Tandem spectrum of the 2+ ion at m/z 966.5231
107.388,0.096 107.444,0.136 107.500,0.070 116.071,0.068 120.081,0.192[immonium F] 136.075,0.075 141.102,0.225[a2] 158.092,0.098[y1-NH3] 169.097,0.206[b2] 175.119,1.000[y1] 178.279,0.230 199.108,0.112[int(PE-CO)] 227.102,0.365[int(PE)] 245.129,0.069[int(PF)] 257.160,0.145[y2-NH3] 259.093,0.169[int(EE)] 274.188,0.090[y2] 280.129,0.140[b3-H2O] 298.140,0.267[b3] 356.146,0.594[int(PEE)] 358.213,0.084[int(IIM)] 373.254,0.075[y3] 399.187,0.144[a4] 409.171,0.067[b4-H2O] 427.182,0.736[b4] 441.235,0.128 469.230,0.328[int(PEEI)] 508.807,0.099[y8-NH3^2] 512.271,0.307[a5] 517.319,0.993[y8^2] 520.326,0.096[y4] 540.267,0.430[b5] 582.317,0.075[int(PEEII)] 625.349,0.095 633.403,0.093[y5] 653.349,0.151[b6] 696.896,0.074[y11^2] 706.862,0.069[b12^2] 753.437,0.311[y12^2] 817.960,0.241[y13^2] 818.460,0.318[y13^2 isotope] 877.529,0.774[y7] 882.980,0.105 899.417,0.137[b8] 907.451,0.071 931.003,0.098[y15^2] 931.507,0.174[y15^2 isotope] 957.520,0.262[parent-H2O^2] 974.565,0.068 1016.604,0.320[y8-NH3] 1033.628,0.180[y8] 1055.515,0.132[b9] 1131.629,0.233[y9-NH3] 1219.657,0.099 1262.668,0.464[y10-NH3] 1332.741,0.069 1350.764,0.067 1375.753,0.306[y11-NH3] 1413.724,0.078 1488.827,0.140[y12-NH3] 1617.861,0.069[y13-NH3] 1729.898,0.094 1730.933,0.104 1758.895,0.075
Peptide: APEEIIMDRPFLFVVR
Match confidence: 99%
Mods: none
Elemental formula: C90H142N22O23S
Monoisotopic mass: 1931.0339 Da
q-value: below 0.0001
Measured neutral mass: 1931.032 Da

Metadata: Species of origin: Homo sapiens. Sample details: material: conditioned medium; strain: follower subpopulation. Proteolysis: trypsin. How were the spectra acquired? On Thermo Orbitrap Fusion Lumos Tribrid, using HCD.